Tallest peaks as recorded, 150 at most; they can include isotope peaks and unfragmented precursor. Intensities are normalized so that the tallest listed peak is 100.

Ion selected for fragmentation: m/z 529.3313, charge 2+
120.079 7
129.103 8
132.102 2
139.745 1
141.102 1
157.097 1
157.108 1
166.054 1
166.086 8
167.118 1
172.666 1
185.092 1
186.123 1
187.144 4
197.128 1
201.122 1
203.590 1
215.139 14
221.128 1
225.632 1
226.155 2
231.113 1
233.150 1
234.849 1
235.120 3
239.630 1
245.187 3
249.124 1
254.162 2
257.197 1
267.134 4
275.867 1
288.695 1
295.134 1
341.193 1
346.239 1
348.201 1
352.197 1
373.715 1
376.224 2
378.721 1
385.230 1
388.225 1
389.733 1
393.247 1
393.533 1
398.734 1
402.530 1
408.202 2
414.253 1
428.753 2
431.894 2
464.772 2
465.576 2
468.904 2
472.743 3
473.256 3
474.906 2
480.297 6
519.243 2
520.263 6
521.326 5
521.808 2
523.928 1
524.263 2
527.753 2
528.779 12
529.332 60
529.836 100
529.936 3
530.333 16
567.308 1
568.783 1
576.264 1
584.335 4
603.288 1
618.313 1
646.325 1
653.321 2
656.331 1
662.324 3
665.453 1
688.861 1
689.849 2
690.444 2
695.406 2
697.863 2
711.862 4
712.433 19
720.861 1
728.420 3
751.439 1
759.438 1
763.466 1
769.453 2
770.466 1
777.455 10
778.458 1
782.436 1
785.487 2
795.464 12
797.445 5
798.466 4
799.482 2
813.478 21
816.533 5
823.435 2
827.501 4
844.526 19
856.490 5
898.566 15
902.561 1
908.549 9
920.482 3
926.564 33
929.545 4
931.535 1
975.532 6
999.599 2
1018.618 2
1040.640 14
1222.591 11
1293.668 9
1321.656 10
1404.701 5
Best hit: KPRAMKTIL
Posterior probability: 99%
Modifications: none; Chemical formula: C47H88N14O11S; Precursor mass error: +0.3 ppm; Bond coverage: 5 of 8; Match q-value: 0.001; Source protein: Disks large-associated protein 5 (DLGAP5, Q15398); Organism: Homo sapiens; Precursor neutral mass: 1056.648 Da; Order taken from the database: K1-P2, R3-M5
Annotated peaks:
mz,ion
132.10,y1
226.16,b2
245.19,y2
529.33,prec^2
567.31,b5-NH3
584.34,b5
695.41,b6-NH3
712.43,b6
785.49,a7
795.46,b7-H2O
813.48,b7
898.57,a8
908.55,b8-H2O
926.56,b8

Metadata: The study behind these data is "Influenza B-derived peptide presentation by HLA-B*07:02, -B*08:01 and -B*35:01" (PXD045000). Taxon: Homo sapiens. Conditions of this sample: strain: C1R.B*07:02; material: B-lymphoblastoid cells; genotype: transfected with HLA-B*07:02; treatment: uninfected; extract: HLA class I peptides immunopurified with W6/32 antibody; fraction: pool 5. Protease treatment was omitted before the peptides were measured. Recorded on Q Exactive.